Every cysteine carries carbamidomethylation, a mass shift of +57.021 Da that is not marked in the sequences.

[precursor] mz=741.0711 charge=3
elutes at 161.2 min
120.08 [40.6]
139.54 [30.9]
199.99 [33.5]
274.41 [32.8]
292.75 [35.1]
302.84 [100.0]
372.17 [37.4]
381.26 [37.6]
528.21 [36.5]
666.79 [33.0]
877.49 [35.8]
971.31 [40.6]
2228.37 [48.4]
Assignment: [Acetyl]-TDILQTHPSVLPLTGGINFR
Estimated confidence: 60%
Next best: another sequence or form - 40%
Neutral mass: 2220.191 Da
Interpreted peaks:
m/z 120.08: F immonium
m/z 372.17: b3
m/z 877.49: y8

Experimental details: The study covers Candida albicans and Proteus mirabilis HI4320. Conditions of this sample: strain: HI4320; medium: KBM cell culture medium; treatment: none (unconditioned medium); time: 5 h. Digestion of the proteins employed trypsin. The measurements were made on Q Exactive HF.